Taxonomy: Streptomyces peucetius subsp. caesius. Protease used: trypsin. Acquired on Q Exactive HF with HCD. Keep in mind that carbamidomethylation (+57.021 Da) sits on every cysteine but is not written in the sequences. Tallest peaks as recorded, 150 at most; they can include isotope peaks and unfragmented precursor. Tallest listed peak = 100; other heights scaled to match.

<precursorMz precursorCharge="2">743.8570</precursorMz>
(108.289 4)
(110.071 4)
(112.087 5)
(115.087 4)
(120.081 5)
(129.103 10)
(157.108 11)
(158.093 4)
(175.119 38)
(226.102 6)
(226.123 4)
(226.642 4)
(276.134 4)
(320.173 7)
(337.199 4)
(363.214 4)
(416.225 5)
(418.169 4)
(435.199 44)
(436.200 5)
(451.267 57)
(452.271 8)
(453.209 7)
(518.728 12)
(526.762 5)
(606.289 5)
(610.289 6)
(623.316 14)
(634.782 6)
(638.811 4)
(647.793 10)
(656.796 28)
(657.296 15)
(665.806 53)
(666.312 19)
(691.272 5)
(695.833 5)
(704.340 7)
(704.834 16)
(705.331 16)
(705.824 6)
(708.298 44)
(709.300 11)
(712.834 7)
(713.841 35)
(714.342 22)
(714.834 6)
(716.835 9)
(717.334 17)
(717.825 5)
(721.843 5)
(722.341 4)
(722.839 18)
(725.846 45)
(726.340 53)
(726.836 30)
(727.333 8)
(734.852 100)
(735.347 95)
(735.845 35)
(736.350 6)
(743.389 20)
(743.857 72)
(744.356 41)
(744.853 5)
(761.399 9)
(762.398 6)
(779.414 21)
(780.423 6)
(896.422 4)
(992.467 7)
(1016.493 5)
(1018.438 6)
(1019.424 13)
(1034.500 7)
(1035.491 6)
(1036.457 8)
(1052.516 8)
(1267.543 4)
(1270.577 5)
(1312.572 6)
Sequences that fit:
1) RYDTGDRGDYLR (confident, 99%)
Modifications: none
Monoisotopic mass: 1485.6961 Da
Precursor mass error: +2.3 ppm
Matched intensity: 65%
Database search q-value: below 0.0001
Order not shown by the fragments: T4-D6, G8-D9, Y10-L11
Marked peaks: 175.119 [y1], 451.267 [y3], 623.316 [y5], 779.414 [y6], 1052.516 [y9], 526.762 [y9++], 665.806 [y11++], 320.173 [b2], 435.199 [b3], 708.298 [b6], 1036.457 [b9], 518.728 [b9++], 656.796 [b11++], 157.108 [y1-H2O], 158.093 [y1-NH3], 606.289 [y5-NH3], 761.399 [y6-H2O], 1034.500 [y9-H2O], 1035.491 [y9-NH3], 418.169 [b3-NH3], 691.272 [b6-NH3], 1018.438 [b9-H2O], 1019.424 [b9-NH3], 647.793 [b11-H2O++], 734.852 [prec-H2O++], 743.857 [prec++], 112.087 [imm(R-NH3)], 436.200 [b3 isotope], 452.271 [y3 isotope], 657.296 [b11++ isotope], 666.312 [y11++ isotope], 709.300 [b6 isotope], 735.347 [prec-H2O++ isotope], 735.845 [prec-H2O++ 2nd isotope], 736.350 [prec-H2O++ 3rd isotope], 744.356 [prec++ isotope], 744.853 [prec++ 2nd isotope], 762.398 [y6-H2O isotope], 780.423 [y6 isotope]